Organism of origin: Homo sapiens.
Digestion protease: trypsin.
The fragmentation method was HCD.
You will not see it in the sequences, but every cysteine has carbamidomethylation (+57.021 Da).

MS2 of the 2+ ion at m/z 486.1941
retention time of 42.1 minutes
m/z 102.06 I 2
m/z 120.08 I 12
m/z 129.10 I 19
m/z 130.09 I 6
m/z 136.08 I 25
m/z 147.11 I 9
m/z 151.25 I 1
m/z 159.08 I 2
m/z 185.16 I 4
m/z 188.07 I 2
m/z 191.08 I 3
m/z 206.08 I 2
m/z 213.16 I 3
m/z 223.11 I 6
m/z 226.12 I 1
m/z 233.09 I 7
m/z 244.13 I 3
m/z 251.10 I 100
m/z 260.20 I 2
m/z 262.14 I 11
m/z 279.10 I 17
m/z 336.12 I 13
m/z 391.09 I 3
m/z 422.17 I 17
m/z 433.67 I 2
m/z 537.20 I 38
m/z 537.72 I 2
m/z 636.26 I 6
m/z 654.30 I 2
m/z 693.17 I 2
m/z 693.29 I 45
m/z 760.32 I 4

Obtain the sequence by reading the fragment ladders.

Neutral precursor mass: 970.374 Da, from m/z 486.1941 at charge 2+.

Stepping through the y ions from the C-terminus, beginning from water plus a proton (19.018):
y1 147.11: +128.09 = K
y2 262.14: +115.03 = D
y3 422.17: +160.03 = C(+57.02)
y4 537.20: +115.03 = maybe D
y5 636.26: +99.06 = V
y6 693.29: +57.03 = G
Interval from the last y ion to the full peptide (MH+): 278.09 = a gap (could be D + Y, or F + M, or M + M(+15.99), in either order)

Start at 1.007 (a proton) and follow the b series from the N-terminus:
b2 279.10: +278.09 = a gap (could be D + Y, or F + M, or M + M(+15.99), in either order)
b3 336.12: +57.02 = G

Putting the steps together: <gap 278.09>GV<gap 115.03>CDK. This is not a full sequence.

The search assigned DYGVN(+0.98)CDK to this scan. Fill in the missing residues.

The gap of 278.09 is DY, calculated 278.090.
The gap of 115.03 is N(+0.98), calculated 115.027.
Calculated mass 970.370 Da; observed 970.374 Da.

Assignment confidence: 0.99
Explained peaks: 147.11 (y(1)) | 262.14 (y(2)) | 422.17 (y(3)) | 537.20 (y(4)) | 636.26 (y(5)) | 693.29 (y(6)) | 279.10 (b(2)) | 336.12 (b(3)) | 129.10 (y(1)-H2O) | 130.09 (y(1)-NH3) | 244.13 (y(2)-H2O) | 251.10 (a(2)) | 391.09 (internal N(+0.98)CD) | 136.08 (Y immonium)